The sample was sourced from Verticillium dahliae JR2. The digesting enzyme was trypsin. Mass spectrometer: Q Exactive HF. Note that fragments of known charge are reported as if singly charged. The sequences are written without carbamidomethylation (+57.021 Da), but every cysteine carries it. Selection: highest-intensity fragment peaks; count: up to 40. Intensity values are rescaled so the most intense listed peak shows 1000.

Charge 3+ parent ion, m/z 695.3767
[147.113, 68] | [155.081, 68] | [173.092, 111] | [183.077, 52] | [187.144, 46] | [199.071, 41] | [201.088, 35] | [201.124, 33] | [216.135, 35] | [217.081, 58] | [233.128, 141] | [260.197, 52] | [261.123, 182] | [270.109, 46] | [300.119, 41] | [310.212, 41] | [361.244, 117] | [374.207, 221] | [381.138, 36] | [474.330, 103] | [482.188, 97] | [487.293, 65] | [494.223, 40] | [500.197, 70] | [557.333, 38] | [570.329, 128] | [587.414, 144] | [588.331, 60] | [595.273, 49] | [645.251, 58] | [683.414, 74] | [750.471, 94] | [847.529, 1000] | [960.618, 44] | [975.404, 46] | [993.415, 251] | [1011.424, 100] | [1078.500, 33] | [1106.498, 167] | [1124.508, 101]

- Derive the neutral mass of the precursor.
  2083.108 Da, where the mass equals 3 times (m/z − 1.00728).

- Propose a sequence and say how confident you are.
  * EASETYSKDLLPYLLTLK | 99%

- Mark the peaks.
  y1	147.113
a2	173.092
b2-18	183.077
SE-18 internal	199.071
b2	201.088
SK internal	216.135
SE internal	217.081
PY-28 internal	233.128
y2	260.197
PY internal	261.123
b3-18	270.109
y3	361.244
LPY internal	374.207
y4	474.330
LLPY internal	487.293
YSKD internal	494.223
b5-18	500.197
y5	587.414
y6	750.471
y7	847.529
y8	960.618
b9-18	993.415
b9	1011.424
b10-18	1106.498
b10	1124.508